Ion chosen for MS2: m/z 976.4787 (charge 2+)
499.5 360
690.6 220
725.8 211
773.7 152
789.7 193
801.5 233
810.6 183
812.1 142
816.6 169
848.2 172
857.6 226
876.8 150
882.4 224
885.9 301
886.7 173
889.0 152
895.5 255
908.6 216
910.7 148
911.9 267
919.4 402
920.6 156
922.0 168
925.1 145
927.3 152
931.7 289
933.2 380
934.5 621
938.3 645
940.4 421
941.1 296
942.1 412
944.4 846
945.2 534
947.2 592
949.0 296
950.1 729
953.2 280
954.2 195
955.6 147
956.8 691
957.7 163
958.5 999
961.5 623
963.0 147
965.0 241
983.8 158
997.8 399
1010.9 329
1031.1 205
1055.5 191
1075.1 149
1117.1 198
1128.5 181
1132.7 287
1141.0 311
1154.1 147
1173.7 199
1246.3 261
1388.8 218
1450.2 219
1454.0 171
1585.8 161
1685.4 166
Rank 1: AENSTPVTHAQSTEPVQR - 90%
Formula: C80H130N26O31
Precursor error: +1.7 ppm
Share of listed intensity explained: 14%
Bonds covered: 3 of 17
Neutral mass: 1950.943 Da
Residues whose order the peaks leave open: E2-A10, Q11-E14, P15-R18
Matched peaks:
ion	m/z
y4	499.5
y7 or b16-H2O²⁺	816.6
b9-H2O	919.4
y17²⁺	941.1
y8	944.4
y8 iso1	945.2

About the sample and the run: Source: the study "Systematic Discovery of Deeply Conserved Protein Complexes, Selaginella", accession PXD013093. Sample source (organism): Selaginella moellendorffii. The peptides come from proteins digested with trypsin. Analysis was carried out on Orbitrap Fusion Lumos. Fragment m/z values are accurate only to about 0.5.